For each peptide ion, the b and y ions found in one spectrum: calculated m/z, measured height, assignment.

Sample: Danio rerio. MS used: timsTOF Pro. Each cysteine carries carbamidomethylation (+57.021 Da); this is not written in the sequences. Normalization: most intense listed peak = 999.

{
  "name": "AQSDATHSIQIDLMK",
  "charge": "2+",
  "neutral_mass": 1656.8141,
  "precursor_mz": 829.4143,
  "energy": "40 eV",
  "mz": [200.103,278.153,391.237,402.162,473.199,506.264,574.247,619.348,711.306,747.407,798.338,860.491,911.422,947.523,1039.480,1084.582,1152.564,1185.630,1256.667,1267.591,1380.675],
  "intensity": [533,360,893,919,573,639,400,559,826,146,466,679,146,999,266,746,146,146,120,120,146],
  "label": ["b2","y2","y3","b4","b5","y4","b6","y5","b7","y6","b8","y7","b9","y8","b10","y9","b11","y10","y11","b12","b13"]
}

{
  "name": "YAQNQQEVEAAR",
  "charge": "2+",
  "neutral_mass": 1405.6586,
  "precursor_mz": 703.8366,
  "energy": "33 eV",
  "mz": [246.156,317.193,363.166,446.236,477.209,545.304,605.268,674.347,733.326,802.405,930.464,1044.507,1172.565],
  "intensity": [283,773,905,829,923,905,659,999,170,792,226,923,170],
  "label": ["y2","y3","b3","y4","b4","y5","b5","y6","b6","y7","y8","y9","y10"]
}

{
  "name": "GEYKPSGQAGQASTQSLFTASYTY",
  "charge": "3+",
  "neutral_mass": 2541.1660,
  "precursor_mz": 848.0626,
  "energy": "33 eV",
  "mz": [283.129,350.135,424.201,446.192,459.719,478.230,533.224,552.259,587.778,604.261,631.294,662.314,705.309,745.847,845.905,847.394,852.377,918.432,919.439,965.461,969.963,975.453,1005.482,1048.998,1097.027,1103.512,1130.529,1174.549,1181.053,1261.581,1368.632],
  "intensity": [999,574,584,276,755,531,361,627,276,563,96,128,234,308,468,266,106,106,446,213,223,414,340,393,244,308,659,319,563,213,244],
  "label": ["y2","b3","b8++","y3","b9++","b4","y4","b11++","b12++","y5","b13++","b6","y6","b15++","b17++","b8","y7","b9","b18++","y8","b19++","b10","b20++","b21++","y21++","b11","b22++","b12","b23++","b13","y12"]
}

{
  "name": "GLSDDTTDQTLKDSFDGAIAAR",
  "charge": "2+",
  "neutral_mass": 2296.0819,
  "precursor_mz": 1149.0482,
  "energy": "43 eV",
  "mz": [246.156,317.193,501.314,558.336,589.246,673.363,805.321,820.431,907.463,1022.490,1150.585,1275.606],
  "intensity": [166,410,61,144,48,83,48,61,161,44,999,79],
  "label": ["y2","y3","y5","y6","b6","y7","b8","y8","y9","y10","y11","b12"]
}

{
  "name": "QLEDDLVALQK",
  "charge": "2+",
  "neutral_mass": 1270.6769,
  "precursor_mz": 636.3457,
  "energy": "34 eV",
  "mz": [242.150,275.171,371.193,388.255,459.293,486.219,558.361,601.246,671.445,714.330,786.472,813.399,884.436,901.499,1030.542,1143.626],
  "intensity": [254,199,278,490,999,166,338,125,444,111,185,74,278,236,319,97],
  "label": ["b2","y2","b3","y3","y4","b4","y5","b5","y6","b6","y7","b7","b8","y8","y9","y10"]
}

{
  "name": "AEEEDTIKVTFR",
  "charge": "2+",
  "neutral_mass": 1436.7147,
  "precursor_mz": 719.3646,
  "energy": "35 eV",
  "mz": [322.187,330.130,423.235,459.172,522.303,574.199,650.398,675.247,763.482,788.331,864.530,979.557,1108.600,1237.642],
  "intensity": [373,639,786,173,999,639,826,306,986,466,400,240,160,666],
  "label": ["y2","b3","y3","b4","y4","b5","y5","b6","y6","b7","y7","y8","y9","y10"]
}

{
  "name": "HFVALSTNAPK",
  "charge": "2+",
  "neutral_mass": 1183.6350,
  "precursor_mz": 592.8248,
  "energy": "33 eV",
  "mz": [244.166,285.135,315.203,384.203,429.246,455.240,530.293,568.324,617.325,655.356,730.409,756.404,801.446,870.447,900.515,941.484,1047.583],
  "intensity": [564,532,349,999,247,580,344,628,398,150,414,210,247,231,398,59,177],
  "label": ["y2","b2","y3","b3","y4","b4","y5","b5","y6","b6","y7","b7","y8","b8","y9","b9","y10"]
}

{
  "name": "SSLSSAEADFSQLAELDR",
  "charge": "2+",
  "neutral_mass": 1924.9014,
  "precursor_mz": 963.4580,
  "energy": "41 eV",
  "mz": [290.146,375.187,403.230,532.273,533.257,603.310,662.299,716.394,733.336,844.452,848.363,1078.553,1193.580,1393.659,1394.643,1464.697],
  "intensity": [619,788,999,619,281,971,422,408,281,577,281,127,408,366,127,422],
  "label": ["y2","b4","y3","y4","b6","y5","b7","y6","b8","y7","b9","y9","y10","y12","b14","y13"]
}

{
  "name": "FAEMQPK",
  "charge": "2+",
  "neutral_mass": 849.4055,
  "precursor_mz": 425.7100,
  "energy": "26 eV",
  "mz": [219.113,244.166,348.155,372.224,479.196,503.265,607.254,632.307,703.344,704.307],
  "intensity": [126,999,119,245,32,444,40,422,696,36],
  "label": ["b2","y2","b3","y3","b4","y4","b5","y5","y6","b6"]
}